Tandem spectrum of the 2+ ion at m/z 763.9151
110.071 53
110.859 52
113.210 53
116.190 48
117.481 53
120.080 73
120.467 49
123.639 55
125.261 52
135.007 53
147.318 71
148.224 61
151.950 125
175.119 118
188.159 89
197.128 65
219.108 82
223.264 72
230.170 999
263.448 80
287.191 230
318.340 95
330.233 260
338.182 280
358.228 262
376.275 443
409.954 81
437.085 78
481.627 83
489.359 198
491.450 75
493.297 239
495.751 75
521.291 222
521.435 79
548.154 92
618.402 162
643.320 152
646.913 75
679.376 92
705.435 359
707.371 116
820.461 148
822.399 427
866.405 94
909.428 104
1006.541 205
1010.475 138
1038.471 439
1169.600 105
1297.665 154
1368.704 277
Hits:
- [+229.1629]-GAYWDSEIK[+229.1629], probability 0.99
Mods: a TMT 6/10/11-plex tag on the N-terminus and a TMT 6/10/11-plex tag on K9
Matched intensity: 63%
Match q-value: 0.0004
Observed mass: 1525.816 Da
Labelled peaks: 230.170 [intact tag], 287.191 [b1], 330.233 [a2], 358.228 [b2], 376.275 [y1], 489.359 [y2], 493.297 [a3], 521.291 [b3], 618.402 [y3], 679.376 [a4], 705.435 [y4], 707.371 [b4], 820.461 [y5], 822.399 [b5], 909.428 [b6], 1006.541 [y6], 1010.475 [a7], 1038.471 [b7], 1169.600 [y7]

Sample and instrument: Cleaved with trypsin. Data were collected on Orbitrap Fusion Lumos.